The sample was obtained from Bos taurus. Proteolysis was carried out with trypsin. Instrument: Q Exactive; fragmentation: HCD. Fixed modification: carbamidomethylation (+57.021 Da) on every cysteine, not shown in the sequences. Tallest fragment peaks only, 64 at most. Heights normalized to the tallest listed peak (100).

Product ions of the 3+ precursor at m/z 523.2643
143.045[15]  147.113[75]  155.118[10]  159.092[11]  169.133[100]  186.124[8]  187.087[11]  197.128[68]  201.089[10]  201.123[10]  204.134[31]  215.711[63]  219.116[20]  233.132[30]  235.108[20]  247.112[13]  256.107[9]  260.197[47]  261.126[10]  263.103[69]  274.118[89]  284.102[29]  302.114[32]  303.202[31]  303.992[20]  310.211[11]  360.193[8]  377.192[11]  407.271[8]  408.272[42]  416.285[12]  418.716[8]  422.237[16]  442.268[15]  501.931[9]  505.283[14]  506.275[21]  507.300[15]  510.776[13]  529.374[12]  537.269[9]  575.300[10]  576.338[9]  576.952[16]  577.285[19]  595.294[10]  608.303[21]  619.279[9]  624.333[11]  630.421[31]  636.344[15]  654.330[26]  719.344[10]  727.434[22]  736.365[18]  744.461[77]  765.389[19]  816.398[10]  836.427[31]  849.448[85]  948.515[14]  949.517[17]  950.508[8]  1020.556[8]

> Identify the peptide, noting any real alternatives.
M[Oxidation]LSAEALAEEFGRK (prob. 0.99)

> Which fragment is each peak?
147.11 (y1), 197.13 (b2-CH4SO), 836.43 (y7), 233.13 (a2), 654.33 (y12 2+), 765.39 (y6), 949.52 (y8), 636.34 (y5), 507.30 (y4), 510.78 (y9 2+), 575.30 (y10 2+), 261.13 (b2), 501.93 (parent-CH4SO 3+), 619.28 (b6), 418.72 (y7 2+), 1020.56 (y9)

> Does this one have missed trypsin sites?
missed=1; after R13.

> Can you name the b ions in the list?
b2 and b6.

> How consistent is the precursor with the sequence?
Compared with the calculated m/z (523.2643), the error amounts to -0.1 ppm.

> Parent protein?
5'-nucleotidase domain-containing protein 1 (NT5DC1, Q2TBU5), residues 93 to 106.